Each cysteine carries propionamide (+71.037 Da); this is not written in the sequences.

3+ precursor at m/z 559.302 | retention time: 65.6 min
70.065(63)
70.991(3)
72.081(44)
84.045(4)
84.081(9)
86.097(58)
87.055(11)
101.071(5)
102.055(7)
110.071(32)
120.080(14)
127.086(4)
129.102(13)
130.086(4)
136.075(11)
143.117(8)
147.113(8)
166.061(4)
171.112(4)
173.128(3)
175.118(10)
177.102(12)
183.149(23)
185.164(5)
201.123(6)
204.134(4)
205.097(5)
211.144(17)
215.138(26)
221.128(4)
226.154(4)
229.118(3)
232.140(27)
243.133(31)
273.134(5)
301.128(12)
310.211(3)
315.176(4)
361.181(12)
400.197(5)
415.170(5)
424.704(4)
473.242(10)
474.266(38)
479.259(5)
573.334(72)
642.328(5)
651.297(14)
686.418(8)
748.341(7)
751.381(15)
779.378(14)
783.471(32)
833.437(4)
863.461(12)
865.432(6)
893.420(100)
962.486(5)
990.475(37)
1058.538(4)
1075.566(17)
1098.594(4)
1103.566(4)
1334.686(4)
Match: LEVHYHNPLVIEGR
Chance of being right: 0.99
Monoisotopic mass: 1674.8842 Da | Share of listed intensity explained: 81% | Backbone bonds with an ion: 12 of 13 | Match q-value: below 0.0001 | Species: Homo sapiens | Neutral mass: 1674.884 Da | Stretches of unproven order: L1-E2
Fragment annotation: 70.065 immonium P, 72.081 immonium V, 84.045 immonium E-H2O, 86.097 immonium L/I, 87.055 immonium N, 102.055 immonium E, 110.071 immonium H, 136.075 immonium Y, 175.118 y1+, 183.149 int(PL-CO), 201.123 int(EV-CO), 211.144 int(PL), 215.138 a2+, 229.118 int(EV), 232.140 y2+, 243.133 b2+, 273.134 int(HY-CO), 301.128 int(HY), 310.211 int(PLV), 361.181 y3+, 400.197 int(VHY), 415.170 int(YHN), 474.266 y4+, 479.259 b4+, 573.334 y5+, 642.328 b5+, 686.418 y6+, 751.381 a6+, 779.378 b6+, 783.471 y7+, 865.432 a7+, 893.420 b7+, 962.486 a8+, 990.475 b8+, 1075.566 a9+, 1103.566 b9+, 1334.686 y11+

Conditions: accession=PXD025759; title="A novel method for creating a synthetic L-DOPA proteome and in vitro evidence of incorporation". Source organism: Homo sapiens. Experimental condition: strain: SH-SY5Y; material: cell lysate tryptic digest (pooled, untreated cells); treatment: none (unconverted control digest); dose: none. Proteins were proteolysed with trypsin. Run on Q Exactive.